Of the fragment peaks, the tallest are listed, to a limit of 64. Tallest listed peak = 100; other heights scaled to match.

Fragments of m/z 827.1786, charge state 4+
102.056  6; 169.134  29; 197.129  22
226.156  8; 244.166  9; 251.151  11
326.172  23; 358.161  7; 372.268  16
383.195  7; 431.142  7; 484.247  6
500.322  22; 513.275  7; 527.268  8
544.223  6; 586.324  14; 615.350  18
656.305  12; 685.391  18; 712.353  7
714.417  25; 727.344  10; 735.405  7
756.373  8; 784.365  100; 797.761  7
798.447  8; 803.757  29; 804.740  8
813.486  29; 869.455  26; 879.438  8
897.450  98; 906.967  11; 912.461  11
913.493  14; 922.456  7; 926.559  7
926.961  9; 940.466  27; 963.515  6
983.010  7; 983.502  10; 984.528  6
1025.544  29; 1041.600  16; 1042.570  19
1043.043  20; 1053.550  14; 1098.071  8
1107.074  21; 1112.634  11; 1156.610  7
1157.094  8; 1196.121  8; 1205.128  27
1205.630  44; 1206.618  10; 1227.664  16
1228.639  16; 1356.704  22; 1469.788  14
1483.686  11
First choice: HLFEEAGIPVEGTLDDIIEDADIVVDGAPKK [possible, 55%] or HLFEEAGIPVEGTLEDVIEDADIVVDGAPKK [possible, 45%]
The fragments do not clearly separate these candidates.
Observed mass: 3304.685 Da
Assigned peaks, assuming the first:
102.056  6 (imm(E)); 169.134  29 (PV-CO internal); 197.129  22 (PV internal)
226.156  8 (PK internal); 244.166  9 (?); 251.151  11 (b2)
326.172  23 (PVE internal); 358.161  7 (IED internal); 372.268  16 (y3)
383.195  7 (PVEG internal); 431.142  7 (EDAD internal); 484.247  6 (?)
500.322  22 (y5); 513.275  7 (?); 527.268  8 (b4)
544.223  6 (?); 586.324  14 (?); 615.350  18 (y6)
656.305  12 (b5); 685.391  18 (?); 712.353  7 (?)
714.417  25 (y7); 727.344  10 (b6); 735.405  7 (y14^2+)
756.373  8 (a7); 784.365  100 (b7); 797.761  7 (?)
798.447  8 (?); 803.757  29 (y23^3+); 804.740  8 (?)
813.486  29 (y8); 869.455  26 (a8); 879.438  8 (b8-H2O)
897.450  98 (b8); 906.967  11 (y17^2+); 912.461  11 (?)
913.493  14 (?); 922.456  7 (?); 926.559  7 (y9)
926.961  9 (?); 940.466  27 (?); 963.515  6 (y18^2+)
983.010  7 (?); 983.502  10 (?); 984.528  6 (?)
1025.544  29 (?); 1041.600  16 (y10); 1042.570  19 (?)
1043.043  20 (?); 1053.550  14 (?); 1098.071  8 (y21-H2O^2+)
1107.074  21 (y21^2+); 1112.634  11 (y11); 1156.610  7 (y22^2+)
1157.094  8 (?); 1196.121  8 (y23-H2O^2+); 1205.128  27 (y23^2+)
1205.630  44 (y23^2+ isotope); 1206.618  10 (?); 1227.664  16 (y12)
1228.639  16 (?); 1356.704  22 (y13); 1469.788  14 (y14)
1483.686  11 (?)

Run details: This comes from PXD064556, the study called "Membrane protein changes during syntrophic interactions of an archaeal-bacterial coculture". The study's record names Nitratidesulfovibrio vulgaris str. Hildenborough and Methanococcus maripaludis S2. Peptides were generated by digestion with trypsin. Instrument: Orbitrap Exploris 480; fragmentation: HCD.